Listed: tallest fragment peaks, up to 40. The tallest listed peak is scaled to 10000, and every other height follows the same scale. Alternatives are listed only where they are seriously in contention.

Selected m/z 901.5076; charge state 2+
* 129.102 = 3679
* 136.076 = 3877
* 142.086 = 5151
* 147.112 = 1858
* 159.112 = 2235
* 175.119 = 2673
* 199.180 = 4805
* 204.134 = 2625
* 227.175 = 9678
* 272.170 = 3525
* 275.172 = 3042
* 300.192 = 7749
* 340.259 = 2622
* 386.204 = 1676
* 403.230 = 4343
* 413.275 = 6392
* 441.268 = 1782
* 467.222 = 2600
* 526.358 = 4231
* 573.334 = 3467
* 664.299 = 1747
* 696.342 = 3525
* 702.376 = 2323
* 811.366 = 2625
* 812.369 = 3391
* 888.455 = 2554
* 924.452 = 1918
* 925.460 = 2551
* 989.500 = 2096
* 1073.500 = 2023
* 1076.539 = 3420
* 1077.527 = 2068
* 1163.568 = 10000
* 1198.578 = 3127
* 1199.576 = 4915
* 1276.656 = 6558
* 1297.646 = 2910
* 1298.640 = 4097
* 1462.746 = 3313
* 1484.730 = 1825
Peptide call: ILIK[+58.0055]LSSTWEGIQAGK (prob. 75%); alternatively anything else (prob. 25%)
Observed mass: 1801.001 Da
Ions assigned:
* 129.102 = 3679 <y1-H2O>
* 136.076 = 3877 <?>
* 142.086 = 5151 <?>
* 147.112 = 1858 <y1>
* 159.112 = 2235 <?>
* 175.119 = 2673 <?>
* 199.180 = 4805 <a2>
* 204.134 = 2625 <y2>
* 227.175 = 9678 <b2>
* 272.170 = 3525 <?>
* 275.172 = 3042 <y3>
* 300.192 = 7749 <int(IK[+58.0055])>
* 340.259 = 2622 <b3>
* 386.204 = 1676 <y4-NH3>
* 403.230 = 4343 <y4>
* 413.275 = 6392 <int(LIK[+58.0055])>
* 441.268 = 1782 <?>
* 467.222 = 2600 <?>
* 526.358 = 4231 <b4>
* 573.334 = 3467 <y6>
* 664.299 = 1747 <?>
* 696.342 = 3525 <?>
* 702.376 = 2323 <y7>
* 811.366 = 2625 <?>
* 812.369 = 3391 <?>
* 888.455 = 2554 <y8>
* 924.452 = 1918 <?>
* 925.460 = 2551 <?>
* 989.500 = 2096 <y9>
* 1073.500 = 2023 <?>
* 1076.539 = 3420 <y10>
* 1077.527 = 2068 <?>
* 1163.568 = 10000 <y11>
* 1198.578 = 3127 <?>
* 1199.576 = 4915 <?>
* 1276.656 = 6558 <y12>
* 1297.646 = 2910 <?>
* 1298.640 = 4097 <?>
* 1462.746 = 3313 <y13>
* 1484.730 = 1825 <?>

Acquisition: The sample was obtained from Homo sapiens. Experimental condition: material: wound fluid; clinical group: fingertip amputation wound; treatment: silicone finger cap. The protease used was trypsin. For these measurements the instrument was Q Exactive HF.